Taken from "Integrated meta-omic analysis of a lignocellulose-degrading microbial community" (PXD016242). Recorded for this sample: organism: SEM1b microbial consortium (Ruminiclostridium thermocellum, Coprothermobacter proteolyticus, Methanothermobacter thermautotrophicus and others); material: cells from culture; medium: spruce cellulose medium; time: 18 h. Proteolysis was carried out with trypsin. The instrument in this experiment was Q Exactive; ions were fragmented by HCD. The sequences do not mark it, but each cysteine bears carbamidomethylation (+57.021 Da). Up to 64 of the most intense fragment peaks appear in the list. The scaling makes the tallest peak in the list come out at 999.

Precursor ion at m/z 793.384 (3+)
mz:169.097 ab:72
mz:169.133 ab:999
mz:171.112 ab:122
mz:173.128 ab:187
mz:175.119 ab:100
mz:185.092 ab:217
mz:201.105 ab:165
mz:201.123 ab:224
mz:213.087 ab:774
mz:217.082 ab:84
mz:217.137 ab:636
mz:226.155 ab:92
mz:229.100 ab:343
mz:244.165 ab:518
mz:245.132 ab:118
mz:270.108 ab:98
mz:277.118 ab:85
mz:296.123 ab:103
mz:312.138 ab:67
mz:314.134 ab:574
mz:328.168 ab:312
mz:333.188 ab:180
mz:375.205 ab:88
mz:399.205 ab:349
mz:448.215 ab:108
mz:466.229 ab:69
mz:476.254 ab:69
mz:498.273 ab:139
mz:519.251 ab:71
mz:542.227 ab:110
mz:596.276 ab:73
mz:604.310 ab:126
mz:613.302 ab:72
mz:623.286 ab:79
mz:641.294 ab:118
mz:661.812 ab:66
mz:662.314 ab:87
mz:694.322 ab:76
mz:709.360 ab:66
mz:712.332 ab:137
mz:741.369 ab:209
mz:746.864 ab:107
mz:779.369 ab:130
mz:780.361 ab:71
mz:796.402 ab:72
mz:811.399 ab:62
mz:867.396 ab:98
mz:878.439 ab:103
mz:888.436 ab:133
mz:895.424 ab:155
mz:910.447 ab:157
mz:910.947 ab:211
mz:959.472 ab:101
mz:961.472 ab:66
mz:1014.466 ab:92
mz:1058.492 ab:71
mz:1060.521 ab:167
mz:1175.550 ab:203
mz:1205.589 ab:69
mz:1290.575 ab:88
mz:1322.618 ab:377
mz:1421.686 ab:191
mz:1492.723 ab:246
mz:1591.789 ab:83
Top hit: LMPN(deam)TPMVAVFDTAFHQTMPK isolated at M+1
Certainty: 85%
Mods: deamidation on N4 | Molecular formula: C107H165N25O30S3 | Matched intensity: 52% | Backbone bonds with an ion: 15 of 20 | Protein: Acetate kinase (ackA, L7VPA4) | Location: 136-156 | Organism: Thermoclostridium stercorarium | Neutral mass: 2377.130 Da (M+1 peak) | Stretches of unproven order: L1-M2, P3-T5, P6-M7, P20-K21
Matched peaks:
mz:169.097 ab:72 ?
mz:169.133 ab:999 ?
mz:171.112 ab:122 ?
mz:173.128 ab:187 ?
mz:175.119 ab:100 ?
mz:185.092 ab:217 ?
mz:201.105 ab:165 ?
mz:201.123 ab:224 ?
mz:213.087 ab:774 ?
mz:217.082 ab:84 ?
mz:217.137 ab:636 a2
mz:226.155 ab:92 y2-H2O
mz:229.100 ab:343 ?
mz:244.165 ab:518 y2
mz:245.132 ab:118 b2
mz:270.108 ab:98 ?
mz:277.118 ab:85 ?
mz:296.123 ab:103 internal-PN(deam)T-H2O
mz:312.138 ab:67 ?
mz:314.134 ab:574 internal-PN(deam)T
mz:328.168 ab:312 internal-PMV
mz:333.188 ab:180 ?
mz:375.205 ab:88 y3
mz:399.205 ab:349 internal-PMVA
mz:448.215 ab:108 ?
mz:466.229 ab:69 ?
mz:476.254 ab:69 y4
mz:498.273 ab:139 internal-PMVAV
mz:519.251 ab:71 ?
mz:542.227 ab:110 internal-PN(deam)TPM
mz:596.276 ab:73 ?
mz:604.310 ab:126 y5
mz:613.302 ab:72 ?
mz:623.286 ab:79 ?
mz:641.294 ab:118 internal-PN(deam)TPMV
mz:661.812 ab:66 y11 2+
mz:662.314 ab:87 y11 2+ isotope
mz:694.322 ab:76 ?
mz:709.360 ab:66 ?
mz:712.332 ab:137 ?
mz:741.369 ab:209 y6
mz:746.864 ab:107 y13 2+
mz:779.369 ab:130 ?
mz:780.361 ab:71 ?
mz:796.402 ab:72 y14 2+
mz:811.399 ab:62 ?
mz:867.396 ab:98 ?
mz:878.439 ab:103 ?
mz:888.436 ab:133 y7
mz:895.424 ab:155 ?
mz:910.447 ab:157 y16 2+
mz:910.947 ab:211 y16 2+ isotope
mz:959.472 ab:101 y8
mz:961.472 ab:66 ?
mz:1014.466 ab:92 ?
mz:1058.492 ab:71 b19-H2O 2+
mz:1060.521 ab:167 y9
mz:1175.550 ab:203 y10
mz:1205.589 ab:69 ?
mz:1290.575 ab:88 ?
mz:1322.618 ab:377 y11
mz:1421.686 ab:191 y12
mz:1492.723 ab:246 y13
mz:1591.789 ab:83 y14